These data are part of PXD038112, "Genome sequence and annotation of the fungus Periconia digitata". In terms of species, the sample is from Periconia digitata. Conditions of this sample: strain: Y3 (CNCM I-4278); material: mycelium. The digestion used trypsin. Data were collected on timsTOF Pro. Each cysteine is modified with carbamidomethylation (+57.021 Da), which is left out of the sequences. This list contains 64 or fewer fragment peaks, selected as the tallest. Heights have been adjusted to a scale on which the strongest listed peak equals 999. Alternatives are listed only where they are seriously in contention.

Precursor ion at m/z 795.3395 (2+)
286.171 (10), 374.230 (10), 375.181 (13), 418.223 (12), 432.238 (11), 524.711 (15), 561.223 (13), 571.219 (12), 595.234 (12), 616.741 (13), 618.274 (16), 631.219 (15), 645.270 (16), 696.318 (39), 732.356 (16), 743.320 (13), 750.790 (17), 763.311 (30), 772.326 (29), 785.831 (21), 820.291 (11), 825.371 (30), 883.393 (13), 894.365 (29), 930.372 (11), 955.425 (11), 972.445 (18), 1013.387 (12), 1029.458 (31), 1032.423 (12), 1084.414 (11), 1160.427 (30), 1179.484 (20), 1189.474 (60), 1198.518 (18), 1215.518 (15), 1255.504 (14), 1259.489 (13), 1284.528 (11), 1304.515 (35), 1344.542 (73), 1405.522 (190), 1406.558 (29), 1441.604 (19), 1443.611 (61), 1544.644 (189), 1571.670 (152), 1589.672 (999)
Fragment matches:
mz,ion
375.18,y3 +EVQ
696.32,y6 +HPS
825.37,y7 +E
972.45,y8 +F
1029.46,y9 +G
1189.47,y10 +C
1304.52,y11 +D
286.17,b3 +AIT
561.22,b5 +DC
894.37,b8 +GFE
1215.52,b11 +HPS
1344.54,b12 +E
1443.61,b13 +V
955.43,y8-NH3
1589.67,prec
Possible identities:
- AITDCGFEHPSEVQ - very high
Formula: C67H100N18O25S
Monoisotopic mass: 1588.6828 Da
Precursor mass error: -11.5 ppm
From protein: ATP-dependent RNA helicase SUB2 (PDIGIT_LOCUS12534, A0A9W4URC6)
Location: 66-79
Taxon: Periconia digitata
Neutral mass: 1588.664 Da